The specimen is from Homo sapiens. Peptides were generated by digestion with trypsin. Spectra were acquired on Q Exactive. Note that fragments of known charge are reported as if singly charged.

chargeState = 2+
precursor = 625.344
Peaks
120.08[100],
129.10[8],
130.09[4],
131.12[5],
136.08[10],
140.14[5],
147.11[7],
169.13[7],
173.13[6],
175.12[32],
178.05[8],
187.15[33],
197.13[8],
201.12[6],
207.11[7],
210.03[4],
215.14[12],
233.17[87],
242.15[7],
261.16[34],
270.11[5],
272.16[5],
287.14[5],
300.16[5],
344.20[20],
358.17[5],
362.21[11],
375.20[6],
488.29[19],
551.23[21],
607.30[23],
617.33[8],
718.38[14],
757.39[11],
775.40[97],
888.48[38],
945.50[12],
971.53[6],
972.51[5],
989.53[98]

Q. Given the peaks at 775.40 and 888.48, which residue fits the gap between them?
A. The difference is 113.08, which corresponds to leucine or isoleucine (L/I), residue mass 113.08.

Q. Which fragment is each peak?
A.
175.12,y1
375.20,y3
488.29,y4
617.33,y5
718.38,y6
775.40,y7
888.48,y8
989.53,y9
261.16,b2
362.21,b3
287.14,y2-NH3
358.17,y3-NH3
757.39,y7-H2O
972.51,y9-NH3
344.20,b3-H2O
233.17,a2
187.15,int. IT-CO
197.13,int. IT-H2O
215.14,int. IT
272.16,int. TLG
120.08,imm F

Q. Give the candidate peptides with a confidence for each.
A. FITLGTELAER
Chance of being right: 99%
Runners-up: none close

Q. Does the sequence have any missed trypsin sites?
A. No missed sites.

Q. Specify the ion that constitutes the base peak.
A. m/z 120.08 represents imm F, namely the immonium ion of phenylalanine.

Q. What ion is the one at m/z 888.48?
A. For m/z 888.48, the assignment is y8: the last 8 residues (LGTELAER), charge 1+.

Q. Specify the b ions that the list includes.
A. b2 and b3.